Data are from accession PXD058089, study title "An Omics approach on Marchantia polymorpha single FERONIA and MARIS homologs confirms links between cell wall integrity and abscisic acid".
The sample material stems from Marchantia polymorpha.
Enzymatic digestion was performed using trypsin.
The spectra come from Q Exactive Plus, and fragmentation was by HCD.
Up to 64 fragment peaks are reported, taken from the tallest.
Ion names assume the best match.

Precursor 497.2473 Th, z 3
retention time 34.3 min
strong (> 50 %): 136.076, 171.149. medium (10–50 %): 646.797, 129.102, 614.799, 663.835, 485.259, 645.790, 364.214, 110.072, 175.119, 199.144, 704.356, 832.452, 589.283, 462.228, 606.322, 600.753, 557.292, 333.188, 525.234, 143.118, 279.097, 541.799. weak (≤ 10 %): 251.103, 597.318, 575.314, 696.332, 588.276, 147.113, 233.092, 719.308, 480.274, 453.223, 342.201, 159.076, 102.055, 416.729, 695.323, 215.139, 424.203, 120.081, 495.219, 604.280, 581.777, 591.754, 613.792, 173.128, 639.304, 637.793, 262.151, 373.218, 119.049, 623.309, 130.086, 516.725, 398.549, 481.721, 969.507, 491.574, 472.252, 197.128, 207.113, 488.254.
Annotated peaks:
mz,ion
102.055,imm E
110.072,imm H
136.076,imm Y
159.076,internal AS
175.119,y1
251.103,a2
262.151,y2
279.097,b2
333.188,y3
416.729,y7^2+
462.228,y4
485.259,y8^2+
491.574,precursor-17^3+
495.219,internal DELH
541.799,y9^2+
575.314,y5
597.318,y10-18^2+
606.322,y10^2+
614.799,b10^2+
663.835,y11^2+
704.356,y6
832.452,y7
969.507,y8
Possible sequences:
  YDELHKEIEASR: 99%
Modifications: none; Molecular formula: C64H100N18O23; Monoisotopic mass: 1488.7209 Da; Matched intensity: 49%; Cleavages seen: 11 of 11; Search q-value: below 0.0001; Measured neutral mass: 1488.720 Da